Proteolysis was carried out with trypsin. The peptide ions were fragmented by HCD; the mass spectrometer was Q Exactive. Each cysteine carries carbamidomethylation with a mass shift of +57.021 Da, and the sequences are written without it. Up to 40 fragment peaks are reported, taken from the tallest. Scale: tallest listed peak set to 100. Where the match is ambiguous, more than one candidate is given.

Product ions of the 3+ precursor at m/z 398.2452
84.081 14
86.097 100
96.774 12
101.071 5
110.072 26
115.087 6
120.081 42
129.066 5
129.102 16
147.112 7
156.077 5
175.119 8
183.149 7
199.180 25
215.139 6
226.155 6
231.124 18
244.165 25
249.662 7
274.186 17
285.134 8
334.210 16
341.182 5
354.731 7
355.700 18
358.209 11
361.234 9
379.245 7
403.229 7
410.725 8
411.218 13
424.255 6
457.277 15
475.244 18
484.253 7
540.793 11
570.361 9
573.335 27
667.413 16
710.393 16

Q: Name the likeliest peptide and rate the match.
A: LKHFPLVNPK
Probability correct: 99%
Other possibilities: none close

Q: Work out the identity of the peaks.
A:
147.112,y1
244.165,y2
358.209,y3
457.277,y4
570.361,y5
667.413,y6
334.210,y6++
379.245,b3
129.102,y1-H2O
226.155,y2-H2O
341.182,y3-NH3
361.234,b3-H2O
285.134,internal-HF
424.255,internal-PLVN
84.081,imm(K-NH3)
86.097,imm(L/I)
110.072,imm(H)
120.081,imm(F)

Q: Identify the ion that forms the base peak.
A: The peak at m/z 86.097 is assigned to imm(L/I), which represents the immonium ion of leucine or isoleucine.

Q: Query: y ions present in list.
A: y1, y2, y3, y4, y5 and y6.

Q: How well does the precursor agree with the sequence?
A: Calculated m/z: 398.2449; error: +0.8 ppm.